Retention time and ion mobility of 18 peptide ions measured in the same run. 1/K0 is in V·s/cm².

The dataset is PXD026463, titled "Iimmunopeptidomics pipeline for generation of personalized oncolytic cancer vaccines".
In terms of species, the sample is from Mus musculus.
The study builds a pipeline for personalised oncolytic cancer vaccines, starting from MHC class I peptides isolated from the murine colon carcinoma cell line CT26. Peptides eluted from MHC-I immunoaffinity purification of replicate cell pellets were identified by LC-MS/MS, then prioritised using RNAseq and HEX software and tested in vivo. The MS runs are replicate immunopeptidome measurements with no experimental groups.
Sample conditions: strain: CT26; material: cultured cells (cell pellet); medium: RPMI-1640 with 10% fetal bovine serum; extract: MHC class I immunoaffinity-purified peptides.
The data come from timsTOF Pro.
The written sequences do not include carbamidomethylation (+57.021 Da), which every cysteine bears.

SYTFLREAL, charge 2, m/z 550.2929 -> 1/K0 0.895, RT 22.1 min
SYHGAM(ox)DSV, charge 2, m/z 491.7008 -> 1/K0 0.814, RT 7.0 min
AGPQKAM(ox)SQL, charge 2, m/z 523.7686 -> 1/K0 0.863, RT 8.9 min
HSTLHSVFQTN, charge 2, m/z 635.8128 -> 1/K0 0.972, RT 12.6 min
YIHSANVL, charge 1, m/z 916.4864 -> 1/K0 1.132, RT 11.6 min
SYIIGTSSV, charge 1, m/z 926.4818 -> 1/K0 0.776, RT 20.8 min
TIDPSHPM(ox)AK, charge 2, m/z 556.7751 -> 1/K0 0.916, RT 9.1 min
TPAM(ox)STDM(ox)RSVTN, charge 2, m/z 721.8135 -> 1/K0 0.987, RT 9.3 min
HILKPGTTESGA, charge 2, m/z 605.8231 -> 1/K0 0.946, RT 9.6 min
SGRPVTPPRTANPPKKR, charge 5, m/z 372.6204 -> 1/K0 0.774, RT 3.2 min
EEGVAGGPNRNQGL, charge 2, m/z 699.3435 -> 1/K0 0.984, RT 12.0 min
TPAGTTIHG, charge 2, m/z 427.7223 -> 1/K0 0.805, RT 8.5 min
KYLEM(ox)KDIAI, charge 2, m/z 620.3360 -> 1/K0 0.980, RT 15.7 min
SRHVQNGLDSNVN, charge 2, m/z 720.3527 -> 1/K0 0.994, RT 8.9 min
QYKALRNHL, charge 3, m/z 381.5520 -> 1/K0 0.742, RT 4.0 min
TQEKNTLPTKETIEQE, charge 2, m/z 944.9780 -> 1/K0 1.165, RT 12.7 min
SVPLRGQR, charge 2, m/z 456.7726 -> 1/K0 0.844, RT 10.9 min
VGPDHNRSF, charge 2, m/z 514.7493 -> 1/K0 0.862, RT 9.3 min